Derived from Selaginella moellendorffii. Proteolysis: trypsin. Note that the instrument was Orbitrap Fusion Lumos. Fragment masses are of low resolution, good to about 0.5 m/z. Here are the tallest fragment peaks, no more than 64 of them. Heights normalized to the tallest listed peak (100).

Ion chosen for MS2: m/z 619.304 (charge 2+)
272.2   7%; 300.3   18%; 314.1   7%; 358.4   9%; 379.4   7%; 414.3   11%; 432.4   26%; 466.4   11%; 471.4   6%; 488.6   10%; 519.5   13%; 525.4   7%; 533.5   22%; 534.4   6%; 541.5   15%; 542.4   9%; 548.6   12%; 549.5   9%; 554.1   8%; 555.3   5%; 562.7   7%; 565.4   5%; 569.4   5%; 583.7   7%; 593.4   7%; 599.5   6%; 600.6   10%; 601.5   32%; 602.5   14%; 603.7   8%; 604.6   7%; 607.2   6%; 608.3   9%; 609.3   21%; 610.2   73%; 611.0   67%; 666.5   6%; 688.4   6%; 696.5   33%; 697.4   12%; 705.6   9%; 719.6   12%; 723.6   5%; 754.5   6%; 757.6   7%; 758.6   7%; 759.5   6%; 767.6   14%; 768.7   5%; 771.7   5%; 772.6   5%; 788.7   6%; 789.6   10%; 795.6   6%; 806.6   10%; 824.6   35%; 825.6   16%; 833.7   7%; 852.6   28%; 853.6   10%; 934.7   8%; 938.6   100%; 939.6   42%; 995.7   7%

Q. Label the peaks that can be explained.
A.
ion	m/z
y4	432.4
y5	533.5
y6	696.5
y7	767.6
y8	824.6
y9	938.6
b2	300.3
b3	414.3
b4	471.4
b5	542.4
b7	806.6
b9	934.7
y3-NH3	358.4
y10-H2O++	554.1
b5-NH3	525.4
b6-NH3	688.4
b7-H2O	788.7
b7-NH3	789.6
a2	272.2
precursor-H2O++	610.2
y5 isotope	534.4
y6 isotope	697.4
y7 isotope	768.7
y8 isotope	825.6
y9 isotope	939.6

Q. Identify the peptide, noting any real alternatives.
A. LWNGAYTGAER (prob. 99%)

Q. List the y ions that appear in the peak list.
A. y4, y5, y6, y7, y8 and y9.

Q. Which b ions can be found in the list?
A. b2, b3, b4, b5, b7 and b9.